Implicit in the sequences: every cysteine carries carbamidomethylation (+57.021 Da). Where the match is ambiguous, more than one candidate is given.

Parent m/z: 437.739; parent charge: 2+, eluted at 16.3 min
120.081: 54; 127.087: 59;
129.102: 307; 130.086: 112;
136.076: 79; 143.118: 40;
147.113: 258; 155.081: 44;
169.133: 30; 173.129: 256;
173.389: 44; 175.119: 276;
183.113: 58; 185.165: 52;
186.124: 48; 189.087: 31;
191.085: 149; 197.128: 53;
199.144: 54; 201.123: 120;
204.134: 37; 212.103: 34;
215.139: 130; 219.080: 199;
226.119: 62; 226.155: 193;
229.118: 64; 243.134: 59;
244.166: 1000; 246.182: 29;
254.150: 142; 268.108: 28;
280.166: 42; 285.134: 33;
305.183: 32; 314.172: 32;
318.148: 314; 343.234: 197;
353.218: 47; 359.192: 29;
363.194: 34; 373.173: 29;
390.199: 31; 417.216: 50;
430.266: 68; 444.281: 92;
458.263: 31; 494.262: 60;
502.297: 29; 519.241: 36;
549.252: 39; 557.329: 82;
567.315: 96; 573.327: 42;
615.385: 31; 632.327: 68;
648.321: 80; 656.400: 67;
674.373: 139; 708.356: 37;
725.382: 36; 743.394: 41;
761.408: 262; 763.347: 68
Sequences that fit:
1) M[+15.9949]AVVVDPK 0.99
Modifications: oxidation on M1
Monoisotopic mass: 873.4630 Da
Matched intensity: 49%
Backbone bonds with an ion: 6 of 7
Peak identities:
147.11  y(1)+
244.17  y(2)+
359.19  y(3)+
458.26  y(4)+
557.33  y(5)+
656.40  y(6)+
219.08  b(2)+
318.15  b(3)+
417.22  b(4)+
129.10  y(1)-H2O+
130.09  y(1)-NH3+
226.16  y(2)-H2O+
155.08  b(2)-CH4SO+
254.15  b(3)-CH4SO+
353.22  b(4)-CH4SO+
567.32  b(6)-CH4SO+
191.09  a(2)+
314.17  int. VVD

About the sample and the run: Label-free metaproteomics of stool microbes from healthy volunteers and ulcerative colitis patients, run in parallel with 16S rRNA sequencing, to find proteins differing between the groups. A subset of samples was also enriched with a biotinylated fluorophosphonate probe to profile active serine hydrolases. Experimental condition: organism: human gut microbiota; material: fecal microbes (stool). Protease for the digest: trypsin. Spectra were acquired by HCD fragmentation; the instrument was Orbitrap Fusion.